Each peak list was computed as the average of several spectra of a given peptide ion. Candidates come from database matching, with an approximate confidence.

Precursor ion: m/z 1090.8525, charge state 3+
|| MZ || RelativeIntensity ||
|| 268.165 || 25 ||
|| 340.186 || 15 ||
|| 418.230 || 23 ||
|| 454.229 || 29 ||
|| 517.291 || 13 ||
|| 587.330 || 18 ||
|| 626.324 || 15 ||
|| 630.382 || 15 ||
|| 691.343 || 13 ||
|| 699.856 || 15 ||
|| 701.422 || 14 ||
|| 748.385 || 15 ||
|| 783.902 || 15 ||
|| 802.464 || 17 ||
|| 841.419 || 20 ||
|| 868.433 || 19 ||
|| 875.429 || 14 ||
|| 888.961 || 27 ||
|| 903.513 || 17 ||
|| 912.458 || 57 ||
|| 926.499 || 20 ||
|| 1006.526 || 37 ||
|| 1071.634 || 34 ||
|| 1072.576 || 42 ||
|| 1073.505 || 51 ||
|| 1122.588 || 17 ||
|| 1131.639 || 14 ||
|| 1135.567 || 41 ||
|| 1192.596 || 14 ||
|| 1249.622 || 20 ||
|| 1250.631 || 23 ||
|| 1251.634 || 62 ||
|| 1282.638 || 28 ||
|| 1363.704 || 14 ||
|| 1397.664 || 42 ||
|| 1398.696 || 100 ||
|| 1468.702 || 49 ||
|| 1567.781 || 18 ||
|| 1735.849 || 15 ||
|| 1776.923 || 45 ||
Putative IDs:
1. LDGASLHFAPLEFPAVAD(+79.97)FEC(+57.02)TTALVEAAK, high
PTMs: phosphorylation on D18 and carbamidomethylation on C21; Formula: C145H221N34O48PS; Explained intensity: 43%; Protein: Uridine phosphorylase (udp, P12758); Location: 116-145; Stretches of unproven order: L1-F8, P10-L11, V16-F19, E20-C21, E27-K30
Peak annotations: internal-PAV (268.165), internal-PLE (340.186), y4 (418.230), y5 (517.291), b12++ (626.324), y6 (630.382), b13++ (699.856), y7 (701.422), b14++ (748.385), b15++ (783.902), y8 (802.464), b8 (841.419), y9 (903.513), b9 (912.458), b11 (1122.588), y11 (1192.596), b12 (1251.634), b13 (1398.696)

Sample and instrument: The sample was taken from Escherichia coli. Fragmentation was done with HCD.